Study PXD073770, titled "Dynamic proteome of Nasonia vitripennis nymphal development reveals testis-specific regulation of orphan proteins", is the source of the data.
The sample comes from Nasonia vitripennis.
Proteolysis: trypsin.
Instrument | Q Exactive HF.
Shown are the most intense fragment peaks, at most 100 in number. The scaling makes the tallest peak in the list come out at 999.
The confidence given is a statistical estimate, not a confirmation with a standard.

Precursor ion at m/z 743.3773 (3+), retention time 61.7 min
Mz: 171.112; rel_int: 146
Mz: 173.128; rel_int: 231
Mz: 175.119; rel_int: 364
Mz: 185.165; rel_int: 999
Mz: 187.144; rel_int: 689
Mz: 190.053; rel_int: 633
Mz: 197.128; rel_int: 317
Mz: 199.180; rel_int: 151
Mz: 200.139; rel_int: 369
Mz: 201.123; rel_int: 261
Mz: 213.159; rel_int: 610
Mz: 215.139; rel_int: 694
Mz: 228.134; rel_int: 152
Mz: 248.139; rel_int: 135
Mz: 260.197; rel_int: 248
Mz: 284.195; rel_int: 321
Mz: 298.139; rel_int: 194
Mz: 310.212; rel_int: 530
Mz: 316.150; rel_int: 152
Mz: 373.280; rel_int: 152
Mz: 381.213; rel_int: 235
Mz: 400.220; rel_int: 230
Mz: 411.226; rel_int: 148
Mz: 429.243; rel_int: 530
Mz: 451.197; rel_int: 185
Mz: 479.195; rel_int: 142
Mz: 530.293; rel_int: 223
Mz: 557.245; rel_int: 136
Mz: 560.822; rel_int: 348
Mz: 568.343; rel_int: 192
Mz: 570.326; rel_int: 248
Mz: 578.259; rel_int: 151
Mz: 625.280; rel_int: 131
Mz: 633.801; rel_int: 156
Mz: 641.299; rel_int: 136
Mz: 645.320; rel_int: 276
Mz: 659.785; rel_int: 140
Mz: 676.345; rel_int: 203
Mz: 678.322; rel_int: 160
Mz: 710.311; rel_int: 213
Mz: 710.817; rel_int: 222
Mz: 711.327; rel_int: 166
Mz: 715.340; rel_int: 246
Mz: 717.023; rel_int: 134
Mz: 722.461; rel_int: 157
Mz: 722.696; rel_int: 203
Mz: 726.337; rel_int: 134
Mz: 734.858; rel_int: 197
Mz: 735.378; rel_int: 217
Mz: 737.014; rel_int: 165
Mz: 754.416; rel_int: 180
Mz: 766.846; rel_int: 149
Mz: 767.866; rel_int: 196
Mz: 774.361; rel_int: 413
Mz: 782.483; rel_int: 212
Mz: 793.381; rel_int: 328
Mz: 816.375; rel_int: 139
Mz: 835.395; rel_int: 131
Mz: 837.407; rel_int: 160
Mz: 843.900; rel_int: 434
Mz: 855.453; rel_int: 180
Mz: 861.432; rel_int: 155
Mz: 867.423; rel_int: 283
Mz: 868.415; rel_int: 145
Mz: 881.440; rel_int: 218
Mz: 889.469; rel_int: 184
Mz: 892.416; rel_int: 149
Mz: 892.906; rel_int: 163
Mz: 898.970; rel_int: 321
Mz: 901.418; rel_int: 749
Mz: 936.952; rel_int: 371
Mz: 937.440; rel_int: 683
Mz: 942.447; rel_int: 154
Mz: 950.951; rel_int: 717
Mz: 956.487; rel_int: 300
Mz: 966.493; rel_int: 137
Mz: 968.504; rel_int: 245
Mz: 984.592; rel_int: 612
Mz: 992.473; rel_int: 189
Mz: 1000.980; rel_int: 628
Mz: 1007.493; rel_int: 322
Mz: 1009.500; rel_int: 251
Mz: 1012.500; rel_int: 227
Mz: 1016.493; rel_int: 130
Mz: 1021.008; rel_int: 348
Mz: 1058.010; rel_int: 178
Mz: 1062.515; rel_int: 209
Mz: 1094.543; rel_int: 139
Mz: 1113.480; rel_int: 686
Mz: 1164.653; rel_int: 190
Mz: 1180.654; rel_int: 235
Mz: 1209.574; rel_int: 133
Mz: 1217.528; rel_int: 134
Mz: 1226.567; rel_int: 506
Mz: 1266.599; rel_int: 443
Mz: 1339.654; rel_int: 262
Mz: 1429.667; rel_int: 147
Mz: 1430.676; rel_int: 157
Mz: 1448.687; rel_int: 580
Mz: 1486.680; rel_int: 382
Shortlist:
1. LTIVDTVGYGDQVNKEDSFK, probability 0.99
Mods: none
Calculated monoisotopic mass: 2227.1008 Da
Precursor error: +4.1 ppm
Explained intensity: 31%
Observed mass: 2227.110 Da
Order not fixed by the main ion series: N14-K15, E16-D17, S18-K20
Ions assigned:
381.213: y3
625.280: y5
867.423: y7
966.493: y8
1094.543: y9
1209.574: y10
1266.599: y11
633.801: y11(2+)
1429.667: y12
715.340: y12(2+)
1486.680: y13
793.381: y14(2+)
843.900: y15(2+)
901.418: y16(2+)
950.951: y17(2+)
1007.493: y18(2+)
1058.010: y19(2+)
215.139: b2
735.378: y6-H2O
835.395: y15-NH3(2+)
892.416: y16-H2O(2+)
892.906: y16-NH3(2+)
942.447: y17-NH3(2+)
197.128: b2-H2O
310.212: b3-H2O
187.144: a2
298.139: internal VDT-H2O
316.150: internal VDT
1430.676: y12 iso1